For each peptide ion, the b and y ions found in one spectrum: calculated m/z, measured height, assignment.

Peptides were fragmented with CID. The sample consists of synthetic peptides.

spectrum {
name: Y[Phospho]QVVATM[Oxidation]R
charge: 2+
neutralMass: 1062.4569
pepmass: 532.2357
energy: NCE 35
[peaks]
175.119 <3>(y1+)  322.154 <8>(y2+)  372.096 <55>(b2+)  410.721 <2>(y7++)  423.202 <36>(y3+)
471.164 <71>(b3+)  494.239 <100>(y4+)  570.232 <50>(b4+)  593.308 <94>(y5+)  641.269 <22>(b5+)
692.376 <51>(y6+)  742.317 <5>(b6+)  889.353 <3>(b7+)
}

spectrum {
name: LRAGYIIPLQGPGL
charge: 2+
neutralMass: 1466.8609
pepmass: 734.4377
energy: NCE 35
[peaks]
286.176 <4>(y3+)  343.198 <6>(y4+)  471.256 <5>(y5+)  561.314 <2>(b5+)  584.340 <2>(y6+)
640.380 <2>(b12++)  668.890 <11>(b13++)  674.398 <16>(b6+)  677.896 <1>(y13++)  681.393 <91>(y7+)
787.482 <100>(b7+)  794.477 <10>(y8+)  907.561 <2>(y9+)  997.619 <10>(b9+)  1125.678 <18>(b10+)
1127.646 <1>(y11+)  1182.699 <10>(b11+)  1198.683 <2>(y12+)
}

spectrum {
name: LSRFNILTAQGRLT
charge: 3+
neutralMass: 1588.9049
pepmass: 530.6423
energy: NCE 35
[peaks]
233.150 <4>(y2+)  287.669 <9>(y5++)  323.188 <18>(y6++)  357.224 <9>(b3+)  366.214 <15>(b6++)
373.711 <41>(y7++)  389.251 <6>(y3+)  422.756 <74>(b7++)  430.253 <15>(y8++)  446.272 <95>(y4+)
473.279 <35>(b8++)  486.795 <6>(y9++)  504.293 <11>(b4+)  508.798 <68>(b9++)  572.827 <93>(b10++)
574.331 <100>(y5+)  601.338 <8>(b11++)  617.351 <2>(y11++)  618.336 <8>(b5+)  645.368 <46>(y6+)
679.389 <47>(b12++)  731.420 <41>(b6+)  735.931 <91>(b13++)  746.416 <91>(y7+)  844.504 <30>(b7+)
859.500 <5>(y8+)  945.552 <9>(b8+)  1016.589 <4>(b9+)
}

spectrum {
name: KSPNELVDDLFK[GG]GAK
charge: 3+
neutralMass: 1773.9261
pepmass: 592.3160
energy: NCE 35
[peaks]
216.134 <2>(b2+)  218.150 <2>(y2+)  275.171 <30>(y3+)  332.692 <7>(y5++)  335.182 <6>(b6++)
384.716 <10>(b7++)  389.235 <20>(y6++)  427.230 <3>(b4+)  442.230 <2>(b8++)  446.748 <18>(y7++)
499.743 <11>(b9++)  504.261 <30>(y8++)  517.309 <55>(y4+)  553.796 <16>(y9++)  556.273 <34>(b5+)
610.338 <6>(y10++)  629.819 <3>(b11++)  664.378 <100>(y5+)  669.357 <43>(b6+)  674.859 <4>(y11++)
731.880 <3>(y12++)  750.888 <51>(b12++)  768.425 <24>(b7+)  777.462 <14>(y6+)  779.399 <4>(b13++)
780.407 <61>(y13++)  814.918 <34>(b14++)  823.923 <43>(y14++)  883.452 <10>(b8+)  892.489 <15>(y7+)
998.479 <30>(b9+)  1007.516 <31>(y8+)  1106.584 <8>(y9+)  1111.563 <14>(b10+)  1258.631 <4>(b11+)
}

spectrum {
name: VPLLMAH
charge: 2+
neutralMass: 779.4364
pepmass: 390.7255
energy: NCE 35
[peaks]
156.077 <2>(y1+)  197.128 <7>(b2+)  227.114 <2>(y2+)  292.665 <4>(y5++)  310.213 <4>(b3+)
341.191 <100>(y6++)  358.154 <6>(y3+)  423.297 <4>(b4+)  471.238 <9>(y4+)  584.323 <22>(y5+)
625.374 <2>(b6+)  681.375 <9>(y6+)
}